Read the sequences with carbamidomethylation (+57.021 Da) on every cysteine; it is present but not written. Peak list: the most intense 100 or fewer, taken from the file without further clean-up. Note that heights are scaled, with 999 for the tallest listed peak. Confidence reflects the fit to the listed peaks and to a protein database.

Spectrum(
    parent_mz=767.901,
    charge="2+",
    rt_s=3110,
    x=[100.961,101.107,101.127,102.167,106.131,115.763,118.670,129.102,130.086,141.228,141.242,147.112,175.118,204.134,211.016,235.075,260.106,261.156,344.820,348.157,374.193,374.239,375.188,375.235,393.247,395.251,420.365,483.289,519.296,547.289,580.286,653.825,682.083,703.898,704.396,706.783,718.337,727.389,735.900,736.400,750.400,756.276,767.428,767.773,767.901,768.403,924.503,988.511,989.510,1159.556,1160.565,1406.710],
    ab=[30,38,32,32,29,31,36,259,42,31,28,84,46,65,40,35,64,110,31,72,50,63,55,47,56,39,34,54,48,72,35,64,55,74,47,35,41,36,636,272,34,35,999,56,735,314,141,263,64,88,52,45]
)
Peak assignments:
* 101.11 = a1
* 129.10 = y1-H2O
* 130.09 = y1-NH3
* 147.11 = y1
* 204.13 = y2
* 261.16 = y3
* 348.16 = SM[Oxidation]I internal
* 374.24 = y4
* 483.29 = b5-CH4SO
* 519.30 = a5
* 547.29 = b5
* 735.90 = p-CH4SO++
* 736.40 = p-CH4SO++ 13C
* 767.90 = p++
* 768.40 = p++ 13C
* 988.51 = y9
* 989.51 = y9 13C
* 1406.71 = y13
Candidate peptides:
  KASM[Oxidation]IPLQM[Oxidation]ELGGK, fairly high, 90%
Formula: C65H115N17O21S2; Monoisotopic mass: 1533.7895 Da; Share of listed intensity explained: 56%; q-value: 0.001; Order not fixed by the main ion series: A2-I5, P6-E10

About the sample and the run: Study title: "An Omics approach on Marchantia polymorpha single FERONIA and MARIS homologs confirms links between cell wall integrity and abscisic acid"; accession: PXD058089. The sample was obtained from Marchantia polymorpha. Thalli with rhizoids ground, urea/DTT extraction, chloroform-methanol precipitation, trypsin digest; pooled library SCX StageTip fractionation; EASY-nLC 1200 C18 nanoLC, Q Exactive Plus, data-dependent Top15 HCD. Experimental condition: run type: fraction series; material: thallus with rhizoids; pooled conditions: Tak-1, Tak-2, Mpfer-1, Mpmri-1; extract: strong cation exchange fractionation; fraction: SCX fraction 8. The digestion used trypsin. Fragmentation was carried out by HCD, with Q Exactive Plus as the instrument.